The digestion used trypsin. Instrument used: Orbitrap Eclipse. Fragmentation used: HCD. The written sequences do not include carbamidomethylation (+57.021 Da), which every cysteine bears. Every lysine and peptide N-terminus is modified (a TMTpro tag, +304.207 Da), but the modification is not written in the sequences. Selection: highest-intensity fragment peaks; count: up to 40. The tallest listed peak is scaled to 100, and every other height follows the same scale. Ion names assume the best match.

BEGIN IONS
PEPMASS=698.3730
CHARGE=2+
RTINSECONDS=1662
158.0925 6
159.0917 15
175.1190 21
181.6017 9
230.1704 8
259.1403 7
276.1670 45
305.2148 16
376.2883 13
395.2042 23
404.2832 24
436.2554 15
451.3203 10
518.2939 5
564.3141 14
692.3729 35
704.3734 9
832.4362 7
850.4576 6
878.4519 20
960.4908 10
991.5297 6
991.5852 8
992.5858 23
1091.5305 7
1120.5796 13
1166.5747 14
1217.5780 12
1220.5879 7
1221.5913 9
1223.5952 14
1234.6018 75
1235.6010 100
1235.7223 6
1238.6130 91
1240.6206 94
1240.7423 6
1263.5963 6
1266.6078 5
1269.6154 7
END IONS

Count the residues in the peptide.
Residues: 8.

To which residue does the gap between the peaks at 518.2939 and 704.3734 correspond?
The interval measures 186.0795 and matches tryptophan (W), residue mass 186.0793.

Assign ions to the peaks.
175.1190 is y1, 276.1670 is y2, 518.2939 is y4, 704.3734 is y5, 832.4362 is y6, 960.4908 is y7, 436.2554 is b1, 564.3141 is b2, 692.3729 is b3, 878.4519 is b4, 991.5297 is b5, 1120.5796 is b6, 158.0925 is y1-NH3, 259.1403 is y2-NH3, 850.4576 is a4, 159.0917 is imm(W), 305.2148 is whole tag

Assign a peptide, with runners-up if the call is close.
1. MQQWLETR (almost certain, 99%)

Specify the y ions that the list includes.
y1, y2, y4, y5, y6 and y7.

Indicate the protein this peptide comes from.
Acylphosphatase-1 (Acyp1, P56376), residues 62 to 69.

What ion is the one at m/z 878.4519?
It is b4 at m/z 878.4519: the first 4 residues (MQQW), charge 1+.

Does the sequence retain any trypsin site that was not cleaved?
None.